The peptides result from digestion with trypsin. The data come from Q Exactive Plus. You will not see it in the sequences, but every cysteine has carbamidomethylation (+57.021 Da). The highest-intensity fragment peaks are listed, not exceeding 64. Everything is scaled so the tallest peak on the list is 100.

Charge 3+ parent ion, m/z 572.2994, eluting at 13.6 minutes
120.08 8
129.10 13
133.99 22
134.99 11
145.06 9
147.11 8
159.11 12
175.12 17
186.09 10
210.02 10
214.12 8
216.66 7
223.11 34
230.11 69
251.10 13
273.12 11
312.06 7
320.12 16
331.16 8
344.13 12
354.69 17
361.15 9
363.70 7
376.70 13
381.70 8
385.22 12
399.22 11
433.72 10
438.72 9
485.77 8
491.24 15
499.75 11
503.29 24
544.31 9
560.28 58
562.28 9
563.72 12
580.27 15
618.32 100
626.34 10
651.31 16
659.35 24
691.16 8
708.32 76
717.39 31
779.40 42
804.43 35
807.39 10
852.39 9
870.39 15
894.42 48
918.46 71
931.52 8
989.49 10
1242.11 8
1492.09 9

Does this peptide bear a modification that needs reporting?
No modifications to list.

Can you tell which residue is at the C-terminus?
Arginine, i.e. R.

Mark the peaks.
mz,ion
175.12,y1
503.29,y4
618.32,y5
717.39,y6
804.43,y7
918.46,y8
989.49,y9
363.70,b6 2+
399.22,b7 2+
499.75,b9 2+
354.69,b6-H2O 2+
779.40,b7-H2O
491.24,b9-NH3 2+
273.12,int ANS

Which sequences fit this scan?
RKEPNTANSVDISQR
Confidence: 0.99

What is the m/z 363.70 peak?
The ion at m/z 363.70 is b6 2+, corresponding to the first 6 residues (RKEPNT), charge 2+.

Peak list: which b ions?
b6, b7 and b9.